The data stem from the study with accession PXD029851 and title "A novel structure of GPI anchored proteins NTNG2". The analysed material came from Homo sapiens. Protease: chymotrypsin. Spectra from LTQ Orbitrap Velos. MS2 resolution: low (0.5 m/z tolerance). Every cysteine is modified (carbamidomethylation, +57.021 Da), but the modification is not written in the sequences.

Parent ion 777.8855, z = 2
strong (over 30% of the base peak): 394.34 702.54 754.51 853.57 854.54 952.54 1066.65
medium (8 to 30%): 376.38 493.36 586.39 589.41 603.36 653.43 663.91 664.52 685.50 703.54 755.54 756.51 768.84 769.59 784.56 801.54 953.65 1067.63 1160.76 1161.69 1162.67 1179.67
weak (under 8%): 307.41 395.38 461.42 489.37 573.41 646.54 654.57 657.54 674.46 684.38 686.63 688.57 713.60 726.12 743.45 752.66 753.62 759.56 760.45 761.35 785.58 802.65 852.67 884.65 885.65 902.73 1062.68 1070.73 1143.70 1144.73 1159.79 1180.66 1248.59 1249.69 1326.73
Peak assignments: 853.57 (y(7)); 754.51 (y(6)); 1066.65 (y(9)); 394.34 (y(3)); 702.54 (b(6)); 952.54 (y(8)); 854.54 (y(7) M+1); 653.43 (y(5)); 1161.69 (b(10)); 685.50 (b(6)-NH3); 755.54 (y(6) M+1); 1067.63 (y(9) M+1); 801.54 (b(7)); 663.91 (y(11)++); 768.84 (parent-H2O++); 376.38 (b(3)); 953.65 (y(8) M+1); 586.39 (b(5)-NH3); 703.54 (b(6) M+1); 1179.67 (y(10)); 784.56 (b(7)-NH3); 603.36 (b(5)); 493.36 (y(4)); 654.57 (y(5) M+1); 884.65 (b(8)-H2O); 802.65 (b(7) M+1); 686.63 (b(6)-NH3 M+1); 395.38 (y(3) M+1); 489.37 (b(4)); 1144.73 (b(10)-NH3); 1062.68 (b(9)); 307.41 (y(2)); 1326.73 (y(11)); 902.73 (b(8)); 785.58 (b(7)-NH3 M+1); 461.42 (a(4)); 1143.70 (b(10)-H2O); 1180.66 (y(10) M+1)
Top hit: IDFLNVVTCVSCK [99%]
Elemental formula: C67H111N17O21S2
Error: -1.1 ppm
Explained intensity: 81%
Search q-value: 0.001
From protein: Netrin-G2 (NTNG2, Q96CW9)
Protein's organism: Homo sapiens
Precursor neutral mass: 1553.756 Da
Cleavage: one end was not made by the enzyme
Order not fixed by the main ion series: I1-D2, C12-K13